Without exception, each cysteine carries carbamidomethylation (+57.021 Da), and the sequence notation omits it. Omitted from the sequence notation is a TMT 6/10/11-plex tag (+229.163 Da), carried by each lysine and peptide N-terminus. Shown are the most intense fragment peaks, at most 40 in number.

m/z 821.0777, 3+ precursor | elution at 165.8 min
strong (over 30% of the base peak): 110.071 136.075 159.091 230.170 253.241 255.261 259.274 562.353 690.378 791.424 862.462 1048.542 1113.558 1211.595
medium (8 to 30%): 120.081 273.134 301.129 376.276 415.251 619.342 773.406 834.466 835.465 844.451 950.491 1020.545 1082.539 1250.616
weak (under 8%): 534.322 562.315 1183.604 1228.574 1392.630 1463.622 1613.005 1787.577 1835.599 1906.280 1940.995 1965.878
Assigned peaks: 376.276: y1 | 562.353: y2 | 835.465: y4 | 950.491: y5 | 1113.558: y6 | 1250.616: y7 | 415.251: b2 | 562.315: b3 | 619.342: b4 | 690.378: b5 | 791.424: b6 | 862.462: b7 | 1048.542: b8 | 1211.595: b9 | 773.406: b6-H2O | 844.451: b7-H2O | 534.322: a3 | 834.466: a7 | 1020.545: a8 | 1183.604: a9 | 273.134: int(YH-CO) | 301.129: int(YH) | 110.071: imm. H | 120.081: imm. F | 136.075: imm. Y | 159.091: imm. W | 230.170: whole tag
Assignment: ANFGATAWYHYDCIWK (0.99)
Mods: only the fixed ones
Monoisotopic mass: 2460.2091 Da
Precursor mass error: +0.9 ppm
Protein: PARP-type domain-containing protein (MGAL_10B084903, A0A8B6FDX7)
Protein positions: 162-177
Taxon: Mytilus galloprovincialis
Measured neutral mass: 2460.211 Da
Stretches of unproven order: A1-N2, C13-I14

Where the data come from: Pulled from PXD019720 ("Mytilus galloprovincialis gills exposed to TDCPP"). The material is from Mytilus galloprovincialis. For digestion, trypsin was used. The measurements were made on LTQ Orbitrap Elite.